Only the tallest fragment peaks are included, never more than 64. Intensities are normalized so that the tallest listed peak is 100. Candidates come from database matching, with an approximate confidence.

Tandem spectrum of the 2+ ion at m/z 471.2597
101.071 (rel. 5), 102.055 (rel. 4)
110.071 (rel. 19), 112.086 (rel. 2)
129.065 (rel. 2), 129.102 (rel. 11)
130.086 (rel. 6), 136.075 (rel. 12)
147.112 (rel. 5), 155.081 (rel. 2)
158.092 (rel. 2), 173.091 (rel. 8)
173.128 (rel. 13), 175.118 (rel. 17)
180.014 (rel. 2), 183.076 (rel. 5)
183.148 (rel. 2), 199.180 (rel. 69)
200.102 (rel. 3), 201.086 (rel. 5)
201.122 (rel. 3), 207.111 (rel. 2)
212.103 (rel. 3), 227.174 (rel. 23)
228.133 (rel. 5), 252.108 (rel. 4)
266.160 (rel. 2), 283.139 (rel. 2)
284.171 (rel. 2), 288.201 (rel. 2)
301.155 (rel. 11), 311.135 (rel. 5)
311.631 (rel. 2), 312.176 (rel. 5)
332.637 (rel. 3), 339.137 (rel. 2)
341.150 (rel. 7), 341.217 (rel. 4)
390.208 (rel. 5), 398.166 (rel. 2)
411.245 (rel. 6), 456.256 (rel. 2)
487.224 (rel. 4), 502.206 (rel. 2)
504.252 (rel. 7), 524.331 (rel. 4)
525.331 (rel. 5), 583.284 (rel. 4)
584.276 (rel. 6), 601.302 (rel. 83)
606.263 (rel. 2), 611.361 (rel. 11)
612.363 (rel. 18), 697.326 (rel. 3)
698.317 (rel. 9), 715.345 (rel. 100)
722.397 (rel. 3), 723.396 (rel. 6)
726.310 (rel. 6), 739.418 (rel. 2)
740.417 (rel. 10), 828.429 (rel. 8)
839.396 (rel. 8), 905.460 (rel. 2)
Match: LINPNSQR (prob. 99%)
PTMs: none | Theoretical neutral mass: 940.5090 Da | Intensity explained: 61% | Backbone bonds with an ion: 6 of 7 | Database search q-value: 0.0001 | Protein's organism: Vibrio cholerae | Measured neutral mass: 940.505 Da | Order not shown by the fragments: S6-Q7
Labelled peaks: 101.071: imm Q, 112.086: imm R-NH3, 158.092: y1-NH3, 175.118: y1, 199.180: a2, 212.103: internal-NP, 227.174: b2, 228.133: internal-IN, 301.155: y5²⁺, 341.217: b3, 390.208: y3, 487.224: y4-NH3, 504.252: y4, 584.276: y5-NH3, 601.302: y5, 698.317: y6-NH3, 715.345: y6, 828.429: y7

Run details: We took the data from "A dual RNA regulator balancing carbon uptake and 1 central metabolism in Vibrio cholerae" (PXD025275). The sample is from Vibrio cholerae O1 biovar El Tor str. N16961. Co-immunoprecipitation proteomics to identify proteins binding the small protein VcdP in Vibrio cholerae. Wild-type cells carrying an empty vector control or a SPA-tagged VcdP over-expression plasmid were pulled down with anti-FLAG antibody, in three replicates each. Conditions of this sample: material: cell lysate immunoprecipitate; genotype: wild type with SPA-tagged vcdP over-expression plasmid; treatment: anti-FLAG pull-down; medium: LB; time: mid-log phase. Cleavage enzyme: trypsin. Acquisition details: instrument Q Exactive Plus, fragmentation HCD.